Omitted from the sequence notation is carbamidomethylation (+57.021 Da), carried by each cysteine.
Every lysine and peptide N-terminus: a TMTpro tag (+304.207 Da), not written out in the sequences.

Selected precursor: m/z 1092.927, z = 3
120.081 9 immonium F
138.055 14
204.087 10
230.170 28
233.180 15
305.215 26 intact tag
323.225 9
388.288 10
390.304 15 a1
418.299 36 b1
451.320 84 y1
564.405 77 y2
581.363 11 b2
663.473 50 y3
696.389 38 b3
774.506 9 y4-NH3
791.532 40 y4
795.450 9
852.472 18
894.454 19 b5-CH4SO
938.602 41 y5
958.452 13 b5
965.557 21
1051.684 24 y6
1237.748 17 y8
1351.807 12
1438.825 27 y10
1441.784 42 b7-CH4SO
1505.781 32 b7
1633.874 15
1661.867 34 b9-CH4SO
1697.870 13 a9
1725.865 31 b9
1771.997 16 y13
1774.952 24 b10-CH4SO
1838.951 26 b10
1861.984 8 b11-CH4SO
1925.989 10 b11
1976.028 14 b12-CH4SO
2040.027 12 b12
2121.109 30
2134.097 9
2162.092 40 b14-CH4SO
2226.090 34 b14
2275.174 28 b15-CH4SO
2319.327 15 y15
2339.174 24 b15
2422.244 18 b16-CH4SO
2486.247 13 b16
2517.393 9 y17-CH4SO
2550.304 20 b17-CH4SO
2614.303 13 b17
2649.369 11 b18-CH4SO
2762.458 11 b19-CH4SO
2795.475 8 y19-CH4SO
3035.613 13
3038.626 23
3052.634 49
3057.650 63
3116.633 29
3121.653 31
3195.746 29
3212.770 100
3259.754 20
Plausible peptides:
1. IYDM(+15.99)DKDGYISNGELFQVLK, probability 99%
Formula: C130[13C]21H237N27[15N]6O44S
Cleavages seen: 15 of 19
Measured neutral mass: 3275.759 Da
Order not shown by the fragments: M4-D5, K6-D7, G8-Y9, G13-E14

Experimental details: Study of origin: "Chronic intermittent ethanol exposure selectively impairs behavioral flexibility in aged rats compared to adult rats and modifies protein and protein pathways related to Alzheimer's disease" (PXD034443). Material from Rattus norvegicus was analysed. Recorded for this sample: material: hippocampus; time: young adult (8 weeks old at start); tmt mix: ethanol gavage and water gavage rats; fraction: 6. Proteolysis: trypsin. Mass spectrometer: Q Exactive HF.